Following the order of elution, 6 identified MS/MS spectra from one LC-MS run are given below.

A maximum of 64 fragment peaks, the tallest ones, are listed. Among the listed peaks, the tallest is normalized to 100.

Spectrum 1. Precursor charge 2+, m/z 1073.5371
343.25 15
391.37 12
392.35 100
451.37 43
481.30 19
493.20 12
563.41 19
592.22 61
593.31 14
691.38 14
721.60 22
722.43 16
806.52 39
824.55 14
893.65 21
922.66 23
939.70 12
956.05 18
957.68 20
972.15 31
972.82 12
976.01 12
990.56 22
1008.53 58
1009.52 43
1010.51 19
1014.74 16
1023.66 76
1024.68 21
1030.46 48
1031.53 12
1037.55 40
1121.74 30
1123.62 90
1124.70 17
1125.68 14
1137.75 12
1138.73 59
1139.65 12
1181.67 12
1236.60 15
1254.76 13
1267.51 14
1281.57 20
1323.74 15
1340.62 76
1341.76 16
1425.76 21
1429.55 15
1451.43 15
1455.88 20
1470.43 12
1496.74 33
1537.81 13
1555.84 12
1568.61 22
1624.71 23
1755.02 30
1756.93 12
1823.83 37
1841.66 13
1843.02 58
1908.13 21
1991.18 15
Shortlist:
#1 [iTRAQ8plex]-SAEVDSDDTGGSAAQK[iTRAQ8plex], 99%
Chemical formula: C73[13C]14H144N24[15N]2O36
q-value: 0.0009
Precursor neutral mass: 2145.060 Da
What each peak is: b1 392.35 | y1 451.37 | b4 691.38 | y4 721.60 | b5 806.52 | b6 893.65 | y7 922.66 | b7-H2O 990.56 | b7 1008.53 | b7 13C 1009.52 | y8 1023.66 | y8 13C 1024.68 | b8 1123.62 | b8 13C 1124.70 | y9 1138.73 | y9 13C 1139.65 | y10-NH3 1236.60 | b10 1281.57 | y11-NH3 1323.74 | y11 1340.62 | y11 13C 1341.76 | b12 1425.76 | y12 1455.88 | b13 1496.74 | y13-NH3 1537.81 | y15 1755.02

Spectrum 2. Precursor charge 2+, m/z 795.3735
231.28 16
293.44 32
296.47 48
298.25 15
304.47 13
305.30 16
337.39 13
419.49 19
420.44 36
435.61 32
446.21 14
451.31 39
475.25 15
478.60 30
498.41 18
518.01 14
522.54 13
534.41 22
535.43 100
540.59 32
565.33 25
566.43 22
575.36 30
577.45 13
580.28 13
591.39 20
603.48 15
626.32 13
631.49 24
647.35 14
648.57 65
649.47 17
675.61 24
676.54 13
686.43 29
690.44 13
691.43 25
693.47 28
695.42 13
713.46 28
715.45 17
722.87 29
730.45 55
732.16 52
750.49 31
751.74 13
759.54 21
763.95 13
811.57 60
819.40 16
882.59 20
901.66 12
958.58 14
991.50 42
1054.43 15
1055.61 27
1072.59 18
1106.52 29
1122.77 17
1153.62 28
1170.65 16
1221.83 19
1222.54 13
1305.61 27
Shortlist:
#1 [iTRAQ8plex]-DDLYAEQM[Oxidation]ER, 98%
Chemical formula: C59[13C]7H104N17[15N]O25S
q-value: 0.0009
Precursor neutral mass: 1588.732 Da
What each peak is: b1 420.44 | y3 451.31 | b2 535.43 | b3 648.57 | b3 13C 649.47 | y5-H2O 690.44 | y5-NH3 691.43 | b4 811.57 | b5 882.59 | y8 1055.61 | y9-NH3 1153.62 | y9 1170.65

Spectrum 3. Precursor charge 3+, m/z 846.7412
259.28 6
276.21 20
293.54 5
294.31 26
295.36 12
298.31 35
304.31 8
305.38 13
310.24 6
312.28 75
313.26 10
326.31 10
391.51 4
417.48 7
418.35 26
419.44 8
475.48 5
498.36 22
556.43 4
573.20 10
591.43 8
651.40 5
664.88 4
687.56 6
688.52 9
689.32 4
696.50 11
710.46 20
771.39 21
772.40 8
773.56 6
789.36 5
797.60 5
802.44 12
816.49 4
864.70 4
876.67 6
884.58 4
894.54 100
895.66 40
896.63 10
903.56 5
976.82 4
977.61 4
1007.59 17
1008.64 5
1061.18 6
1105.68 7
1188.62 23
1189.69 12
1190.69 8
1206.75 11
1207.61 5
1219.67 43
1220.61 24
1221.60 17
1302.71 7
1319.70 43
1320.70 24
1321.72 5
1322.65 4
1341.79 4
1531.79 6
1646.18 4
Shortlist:
#1 [iTRAQ8plex]-IGPDC[Carbamidomethyl]EETLPDLPSPDADHR, 99%
Chemical formula: C100[13C]7H168N29[15N]O39S
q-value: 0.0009
Precursor neutral mass: 2537.202 Da
What each peak is: y2-H2O 294.31 | y2 312.28 | b1 418.35 | b1 13C 419.44 | b2 475.48 | y4 498.36 | b4 687.56 | y6 710.46 | y7 797.60 | y8 894.54 | y8 13C 895.66 | y9 1007.59 | y9 13C 1008.64 | y19++ 1061.18 | b8-H2O 1188.62 | b8-H2O 13C 1189.69 | b8 1206.75 | b8 13C 1207.61 | y11 1219.67 | y11 13C 1220.61 | b9 1319.70 | b9 13C 1320.70 | b11 1531.79

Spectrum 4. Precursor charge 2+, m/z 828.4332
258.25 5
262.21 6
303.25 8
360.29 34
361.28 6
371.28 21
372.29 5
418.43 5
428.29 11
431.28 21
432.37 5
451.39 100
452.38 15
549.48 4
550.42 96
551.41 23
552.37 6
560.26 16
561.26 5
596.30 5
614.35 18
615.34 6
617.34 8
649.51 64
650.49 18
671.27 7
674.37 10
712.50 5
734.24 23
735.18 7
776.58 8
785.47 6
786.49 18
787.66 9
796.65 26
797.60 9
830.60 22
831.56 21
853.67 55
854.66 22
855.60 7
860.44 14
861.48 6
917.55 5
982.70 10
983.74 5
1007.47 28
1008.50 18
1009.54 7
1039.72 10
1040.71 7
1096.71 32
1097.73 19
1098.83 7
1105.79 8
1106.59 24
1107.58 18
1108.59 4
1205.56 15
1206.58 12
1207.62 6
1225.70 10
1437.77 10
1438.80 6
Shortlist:
#1 [Acetyl]-M[Oxidation]LGAEGGEGFVVK[iTRAQ8plex], 99%
Chemical formula: C66[13C]7H118N17[15N]O23S
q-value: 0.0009
Precursor neutral mass: 1654.852 Da
What each peak is: b2 303.25 | b3 360.29 | b3 13C 361.28 | b4 431.28 | b4 13C 432.37 | y1 451.39 | y1 13C 452.38 | y2 550.42 | y2 13C 551.41 | b5 560.26 | b5 13C 561.26 | b6 617.34 | y3 649.51 | y3 13C 650.49 | b7 674.37 | y12++ 734.24 | b8-H2O 785.47 | y4 796.65 | y4 13C 797.60 | y5 853.67 | y5 13C 854.66 | b9 860.44 | b9 13C 861.48 | y6 982.70 | y6 13C 983.74 | b10 1007.47 | b10 13C 1008.50 | y7 1039.72 | y7 13C 1040.71 | y8 1096.71 | y8 13C 1097.73 | b11 1106.59 | b11 13C 1107.58 | b12 1205.56 | b12 13C 1206.58 | y9 1225.70

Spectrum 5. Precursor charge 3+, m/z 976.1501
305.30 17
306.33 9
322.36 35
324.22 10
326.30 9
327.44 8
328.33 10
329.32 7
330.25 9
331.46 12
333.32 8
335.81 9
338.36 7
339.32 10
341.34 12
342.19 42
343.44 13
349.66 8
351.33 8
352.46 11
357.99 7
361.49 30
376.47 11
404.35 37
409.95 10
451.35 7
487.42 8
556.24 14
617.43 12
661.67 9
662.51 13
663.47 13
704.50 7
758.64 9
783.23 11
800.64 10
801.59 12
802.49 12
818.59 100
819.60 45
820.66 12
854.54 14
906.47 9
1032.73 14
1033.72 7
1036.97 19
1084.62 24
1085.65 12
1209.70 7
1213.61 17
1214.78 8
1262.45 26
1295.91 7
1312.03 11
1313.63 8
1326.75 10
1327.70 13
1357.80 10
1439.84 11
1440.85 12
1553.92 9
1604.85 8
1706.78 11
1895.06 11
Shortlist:
#1 [iTRAQ8plex]-VTFSDDDEIINPEDVDPSVGRFR, 99%
Chemical formula: C120[13C]7H196N33[15N]O45
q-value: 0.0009
Precursor neutral mass: 2925.428 Da
What each peak is: y2-NH3 305.30 | y2 322.36 | y6++ 361.49 | a1 376.47 | b1 404.35 | y7++ 409.95 | b2-H2O 487.42 | y5-NH3 617.43 | y6-NH3 704.50 | y7 818.59 | y7 13C 819.60 | b5 854.54 | y9 1032.73 | y9 13C 1033.72 | y18++ 1036.97 | b7 1084.62 | b7 13C 1085.65 | b8 1213.61 | b8 13C 1214.78 | y22++ 1262.45 | b9 1326.75 | b10 1439.84 | b10 13C 1440.85 | b11 1553.92 | b14 1895.06

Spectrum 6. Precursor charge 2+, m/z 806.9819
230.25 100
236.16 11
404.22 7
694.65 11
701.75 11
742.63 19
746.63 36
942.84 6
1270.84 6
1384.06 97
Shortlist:
#1 [iTRAQ8plex]-VALILQNVDLPN, 90%
Chemical formula: C66[13C]7H125N18[15N]O21
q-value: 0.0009
Precursor neutral mass: 1611.949 Da
What each peak is: y2 230.25 | b1 404.22 | b4 701.75 | b6 942.84 | b9 1270.84 | b10 1384.06

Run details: Species: Rattus rattus. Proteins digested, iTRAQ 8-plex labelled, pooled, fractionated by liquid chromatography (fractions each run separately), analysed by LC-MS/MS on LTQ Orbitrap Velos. Recorded for this sample: material: INS-1E insulinoma cells; strain: INS-1E. The peptides come from proteins digested with trypsin. Spectra were acquired by CID fragmentation; the instrument was LTQ Orbitrap Velos. MS2 resolution: low (0.5 m/z tolerance).